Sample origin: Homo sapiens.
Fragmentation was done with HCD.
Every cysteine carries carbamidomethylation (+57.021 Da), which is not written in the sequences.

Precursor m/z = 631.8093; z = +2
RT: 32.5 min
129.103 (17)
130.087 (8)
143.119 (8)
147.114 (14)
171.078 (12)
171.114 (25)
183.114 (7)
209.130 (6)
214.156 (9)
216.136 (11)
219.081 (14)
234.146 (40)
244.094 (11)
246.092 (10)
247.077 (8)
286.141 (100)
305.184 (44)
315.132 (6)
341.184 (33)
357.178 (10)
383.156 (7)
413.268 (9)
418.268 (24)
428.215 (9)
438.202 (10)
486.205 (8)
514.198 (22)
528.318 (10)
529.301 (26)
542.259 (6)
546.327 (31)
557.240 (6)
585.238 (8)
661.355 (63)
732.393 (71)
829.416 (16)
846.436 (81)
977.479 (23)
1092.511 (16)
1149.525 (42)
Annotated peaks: 147.114 y(1) +K; 234.146 y(2) +S; 305.184 y(3) +A; 418.268 y(4) +L; 546.327 y(5) +Q; 661.355 y(6) +D; 732.393 y(7) +A; 846.436 y(8) +N; 977.479 y(9) +M; 1092.511 y(10) +D; 1149.525 y(11) +G; 171.114 b(2) +LG; 286.141 b(3) +D; 129.103 y(1)-H2O; 130.087 y(1)-NH3; 216.136 y(2)-H2O; 528.318 y(5)-H2O; 529.301 y(5)-NH3; 829.416 y(8)-NH3; 514.198 b(5)-NH3; 585.238 b(6)-NH3; 143.119 a(2); 219.081 internal-DM-CO; 244.094 internal-DQ; 246.092 internal-MN; 247.077 internal-DM; 315.132 internal-ADQ; 357.178 internal-DQL; 428.215 internal-ADQL
Top hit: LGDMNADQLASK
Posterior probability: 99%
Next best: none found
Modifications: none
Chemical formula: C51H87N15O20S
Precursor mass error: +5.4 ppm
Share of listed intensity explained: 87%
Protein: ATPase GET3 (GET3, O43681)
Taxon: Homo sapiens
Precursor neutral mass: 1261.604 Da
Order not fixed by the main ion series: none